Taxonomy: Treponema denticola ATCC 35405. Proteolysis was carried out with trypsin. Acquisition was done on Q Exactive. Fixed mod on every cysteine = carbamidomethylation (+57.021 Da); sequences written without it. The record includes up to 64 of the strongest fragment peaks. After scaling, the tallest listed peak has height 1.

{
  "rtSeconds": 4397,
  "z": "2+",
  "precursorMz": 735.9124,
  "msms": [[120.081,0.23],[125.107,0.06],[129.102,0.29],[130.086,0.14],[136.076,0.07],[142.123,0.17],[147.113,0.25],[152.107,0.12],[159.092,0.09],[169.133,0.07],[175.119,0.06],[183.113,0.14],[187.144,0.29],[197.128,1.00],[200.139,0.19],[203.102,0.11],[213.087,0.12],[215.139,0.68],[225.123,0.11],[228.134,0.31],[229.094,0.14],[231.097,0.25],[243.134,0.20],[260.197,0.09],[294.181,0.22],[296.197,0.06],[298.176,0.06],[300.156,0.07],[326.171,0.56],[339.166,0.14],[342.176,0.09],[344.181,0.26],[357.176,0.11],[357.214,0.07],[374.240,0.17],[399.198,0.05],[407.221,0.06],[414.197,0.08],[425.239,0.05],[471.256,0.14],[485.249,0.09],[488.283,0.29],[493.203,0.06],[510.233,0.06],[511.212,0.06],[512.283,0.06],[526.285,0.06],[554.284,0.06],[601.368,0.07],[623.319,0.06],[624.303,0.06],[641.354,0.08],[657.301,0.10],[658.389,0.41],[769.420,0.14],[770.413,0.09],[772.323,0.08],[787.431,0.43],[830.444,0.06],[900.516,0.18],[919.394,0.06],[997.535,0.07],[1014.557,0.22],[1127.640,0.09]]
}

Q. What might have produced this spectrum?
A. LTELNIEGLNNLK
Posterior probability: 99%

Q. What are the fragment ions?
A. 147.113 y1, 260.197 y2, 374.240 y3, 488.283 y4, 601.368 y5, 658.389 y6, 787.431 y7, 900.516 y8, 1014.557 y9, 1127.640 y10, 215.139 b2, 344.181 b3, 129.102 y1-H2O, 130.086 y1-NH3, 357.214 y3-NH3, 471.256 y4-NH3, 769.420 y7-H2O, 997.535 y9-NH3, 197.128 b2-H2O, 326.171 b3-H2O, 554.284 b5-NH3, 187.144 a2, 200.139 int. LN-CO, 203.102 int. TE-CO, 213.087 int. TE-H2O, 225.123 int. EL-H2O, 228.134 int. LN, 229.094 int. NN, 231.097 int. TE, 243.134 int. EL, 300.156 int. IEG, 339.166 int. ELN-H2O, 342.176 int. LNN, 357.176 int. ELN, 399.198 int. GLNN, 414.197 int. NIEG

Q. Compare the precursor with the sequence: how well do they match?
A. We calculate m/z 735.9118, so the error is +0.9 ppm.

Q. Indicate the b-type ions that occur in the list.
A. b2 and b3.

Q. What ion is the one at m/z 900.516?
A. The ion y8 accounts for m/z 900.516: the last 8 residues (IEGLNNLK), charge 1+.